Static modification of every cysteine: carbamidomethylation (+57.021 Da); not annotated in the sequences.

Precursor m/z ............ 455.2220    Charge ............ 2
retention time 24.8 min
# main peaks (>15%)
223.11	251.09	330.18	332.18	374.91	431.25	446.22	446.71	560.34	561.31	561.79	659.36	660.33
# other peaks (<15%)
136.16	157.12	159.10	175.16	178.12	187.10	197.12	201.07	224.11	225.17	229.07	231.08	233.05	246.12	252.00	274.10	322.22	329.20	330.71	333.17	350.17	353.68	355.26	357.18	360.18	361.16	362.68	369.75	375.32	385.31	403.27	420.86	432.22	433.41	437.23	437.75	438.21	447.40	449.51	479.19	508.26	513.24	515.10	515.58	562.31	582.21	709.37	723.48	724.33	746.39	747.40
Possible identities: {"YSVEANAR": 0.99}
Calculated mass: 908.4352 Da; Matched intensity: 56%; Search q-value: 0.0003; From protein: Peptidase M3A/M3B catalytic domain-containing protein (AB1Y20_023478, A0AB34JGU1); Measured neutral mass: 908.429 Da; Residues the ladder does not order: none
Matched peaks:
y1+: 175.16
y2+: 246.12
y3+: 360.18
y4+: 431.25
y5+: 560.34
y6+: 659.36
y6++: 330.18
y7+: 746.39
b2+: 251.09
b3+: 350.17
b4+: 479.19
y1-H2O+: 157.12
b2-H2O+: 233.05
b3-H2O+: 332.18
a2+: 223.11
a3+: 322.22
precursor-H2O++: 446.71
y5+ iso1: 561.31
y6+ iso1: 660.33
y7+ iso1: 747.40

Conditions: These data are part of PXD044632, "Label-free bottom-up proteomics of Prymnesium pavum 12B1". Sample species: Prymnesium parvum. Proteins were digested with trypsin. Which instrument and fragmentation? Orbitrap Fusion and CID. Fragment m/z values are accurate only to about 0.5.